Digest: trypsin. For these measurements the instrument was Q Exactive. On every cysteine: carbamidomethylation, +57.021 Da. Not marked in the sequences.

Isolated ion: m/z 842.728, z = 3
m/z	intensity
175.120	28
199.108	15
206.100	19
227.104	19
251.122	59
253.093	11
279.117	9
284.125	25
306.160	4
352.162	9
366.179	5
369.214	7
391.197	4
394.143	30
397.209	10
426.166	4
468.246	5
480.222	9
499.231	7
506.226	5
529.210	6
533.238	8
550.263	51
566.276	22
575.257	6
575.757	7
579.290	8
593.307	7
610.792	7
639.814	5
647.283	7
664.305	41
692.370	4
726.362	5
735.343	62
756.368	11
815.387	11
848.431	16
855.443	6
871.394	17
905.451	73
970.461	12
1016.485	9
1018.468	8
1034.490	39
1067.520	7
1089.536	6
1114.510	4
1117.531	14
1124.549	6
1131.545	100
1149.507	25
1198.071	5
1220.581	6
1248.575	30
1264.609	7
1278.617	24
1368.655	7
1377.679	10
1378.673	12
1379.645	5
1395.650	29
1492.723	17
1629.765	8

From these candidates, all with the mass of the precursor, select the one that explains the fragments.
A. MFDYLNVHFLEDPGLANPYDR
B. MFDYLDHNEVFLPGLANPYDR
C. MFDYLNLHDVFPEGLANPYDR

Choice C (MFDYLNLHDVFPEGLANPYDR). Ion types: b and y; matched: 11 for A, 10 for B and 23 for C.

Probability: 99%
Identified fragments: 175.120 is y1, 199.108 is int. PE-CO, 227.104 is int. PE, 251.122 is a2, 253.093 is int. HD, 279.117 is b2, 284.125 is int. PEG, 352.162 is int. HDV, 366.179 is int. LHD, 391.197 is int. YLN, 394.143 is b3, 397.209 is int. PEGL, 426.166 is int. FDY, 468.246 is int. PEGLA, 480.222 is int. NLHD, 499.231 is int. HDVF, 506.226 is int. DYLN, 533.238 is y4-NH3, 550.263 is y4, 566.276 is y10^2+, 575.257 is b9^2+, 575.757 is b9^2+ isotope, 639.814 is y11^2+, 647.283 is y5-NH3, 664.305 is y5, 735.343 is y6, 815.387 is y14^2+, 848.431 is y7, 905.451 is y8, 1034.490 is b8, 1114.510 is y10-NH3, 1124.549 is y19^2+, 1131.545 is y10, 1149.507 is b9, 1198.071 is y20^2+, 1220.581 is a10, 1248.575 is b10, 1278.617 is y11, 1377.679 is y12, 1378.673 is y12 isotope, 1395.650 is b11, 1492.723 is y13, 1629.765 is y14